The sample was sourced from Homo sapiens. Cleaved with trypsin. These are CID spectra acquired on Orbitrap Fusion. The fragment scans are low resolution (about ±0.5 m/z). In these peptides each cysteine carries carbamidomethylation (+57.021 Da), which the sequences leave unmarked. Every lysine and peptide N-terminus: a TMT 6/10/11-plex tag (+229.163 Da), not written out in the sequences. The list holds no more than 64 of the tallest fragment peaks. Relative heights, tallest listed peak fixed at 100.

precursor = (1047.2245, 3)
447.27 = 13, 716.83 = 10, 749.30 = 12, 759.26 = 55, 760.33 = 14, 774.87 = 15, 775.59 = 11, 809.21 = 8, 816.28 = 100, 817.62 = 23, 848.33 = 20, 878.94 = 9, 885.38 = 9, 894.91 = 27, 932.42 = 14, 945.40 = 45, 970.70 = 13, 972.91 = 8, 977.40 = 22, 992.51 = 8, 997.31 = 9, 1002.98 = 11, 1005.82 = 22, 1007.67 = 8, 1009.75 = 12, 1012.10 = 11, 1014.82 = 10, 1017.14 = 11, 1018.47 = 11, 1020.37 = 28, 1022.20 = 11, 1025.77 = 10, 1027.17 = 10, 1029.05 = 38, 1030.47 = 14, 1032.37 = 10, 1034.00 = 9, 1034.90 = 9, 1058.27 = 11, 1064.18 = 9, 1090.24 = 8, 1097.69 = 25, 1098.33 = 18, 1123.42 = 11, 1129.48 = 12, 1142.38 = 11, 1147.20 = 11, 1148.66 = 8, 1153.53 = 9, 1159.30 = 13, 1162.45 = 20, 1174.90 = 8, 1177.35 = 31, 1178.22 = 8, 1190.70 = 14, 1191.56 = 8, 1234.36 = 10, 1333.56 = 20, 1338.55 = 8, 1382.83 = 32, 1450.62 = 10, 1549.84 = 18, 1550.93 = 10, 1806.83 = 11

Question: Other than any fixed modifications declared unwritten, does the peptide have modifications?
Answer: None.

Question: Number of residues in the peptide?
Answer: The peptide has 27 residues.

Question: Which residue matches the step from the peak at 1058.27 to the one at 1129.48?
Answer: A difference of 71.21 is observed; it matches alanine (A), residue mass 71.04.

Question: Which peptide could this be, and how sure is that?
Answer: SADFVVESIGSEVGSLGFAIEGPSQAK
Confidence: 0.99
Alternative assignments: nothing close

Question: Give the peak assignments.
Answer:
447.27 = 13 [y2], 716.83 = 10 [n/a], 749.30 = 12 [b5], 759.26 = 55 [y5], 760.33 = 14 [y5 13C], 774.87 = 15 [n/a], 775.59 = 11 [b13(2+)], 809.21 = 8 [n/a], 816.28 = 100 [y6], 817.62 = 23 [n/a], 848.33 = 20 [b6], 878.94 = 9 [n/a], 885.38 = 9 [n/a], 894.91 = 27 [b16-18(2+)], 932.42 = 14 [b17(2+)], 945.40 = 45 [y7], 970.70 = 13 [n/a], 972.91 = 8 [y18-18(2+)], 977.40 = 22 [b7], 992.51 = 8 [n/a], 997.31 = 9 [n/a], 1002.98 = 11 [n/a], 1005.82 = 22 [b18(2+)], 1007.67 = 8 [n/a], 1009.75 = 12 [n/a], 1012.10 = 11 [n/a], 1014.82 = 10 [n/a], 1017.14 = 11 [n/a], 1018.47 = 11 [n/a], 1020.37 = 28 [n/a], 1022.20 = 11 [n/a], 1025.77 = 10 [n/a], 1027.17 = 10 [n/a], 1029.05 = 38 [n/a], 1030.47 = 14 [n/a], 1032.37 = 10 [b19-18(2+)], 1034.00 = 9 [n/a], 1034.90 = 9 [n/a], 1058.27 = 11 [y8], 1064.18 = 9 [n/a], 1090.24 = 8 [n/a], 1097.69 = 25 [n/a], 1098.33 = 18 [b20(2+)], 1123.42 = 11 [n/a], 1129.48 = 12 [y9], 1142.38 = 11 [n/a], 1147.20 = 11 [n/a], 1148.66 = 8 [n/a], 1153.53 = 9 [b21-18(2+)], 1159.30 = 13 [n/a], 1162.45 = 20 [b21(2+)], 1174.90 = 8 [n/a], 1177.35 = 31 [b9], 1178.22 = 8 [b9 13C], 1190.70 = 14 [n/a], 1191.56 = 8 [n/a], 1234.36 = 10 [b10], 1333.56 = 20 [y11], 1338.55 = 8 [n/a], 1382.83 = 32 [b26(2+)], 1450.62 = 10 [b12], 1549.84 = 18 [b13], 1550.93 = 10 [b13 13C], 1806.83 = 11 [b16]

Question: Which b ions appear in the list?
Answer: b5, b6, b7, b9, b10, b12, b13, b16, b17, b18, b20, b21 and b26.